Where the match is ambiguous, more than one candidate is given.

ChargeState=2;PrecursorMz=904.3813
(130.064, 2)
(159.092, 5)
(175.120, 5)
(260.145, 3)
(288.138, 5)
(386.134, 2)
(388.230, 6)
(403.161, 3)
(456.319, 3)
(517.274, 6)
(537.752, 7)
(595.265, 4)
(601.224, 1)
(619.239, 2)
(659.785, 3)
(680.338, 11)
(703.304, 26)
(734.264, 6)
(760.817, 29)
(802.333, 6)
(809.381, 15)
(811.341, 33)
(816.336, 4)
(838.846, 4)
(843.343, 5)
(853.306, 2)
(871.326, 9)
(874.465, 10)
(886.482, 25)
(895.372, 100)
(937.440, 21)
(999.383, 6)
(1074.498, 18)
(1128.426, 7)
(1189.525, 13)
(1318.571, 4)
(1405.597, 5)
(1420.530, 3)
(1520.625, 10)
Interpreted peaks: y1 (175.120); y3 (388.230); y4 (517.274); y5 (680.338); y6 (809.381); y7 (937.440); y8 (1074.498); y8²⁺ (537.752); y9 (1189.525); y9²⁺ (595.265); y10 (1318.571); y10²⁺ (659.785); y11 (1405.597); y11²⁺ (703.304); y12 (1520.625); y12²⁺ (760.817); y13²⁺ (811.341); b2 (288.138); b3 (403.161); b5 (619.239); b6 (734.264); b7 (871.326); b8 (999.383); b9 (1128.426); b11 (1420.530); y13-H2O²⁺ (802.333); b5-H2O (601.224); b7-H2O (853.306); p-H2O²⁺ (895.372); imm(W) (159.092)
Putative peptide: WTDSEDHQEYENVR 99%
Modifications: none
Calculated mass: 1806.7445 Da
Precursor mass error: +1.9 ppm
Bonds covered: 12 of 13
Precursor neutral mass: 1806.748 Da
Stretches of unproven order: N12-V13

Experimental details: Protein digestion was performed with trypsin. Mass spectrometer: LTQ Orbitrap Elite.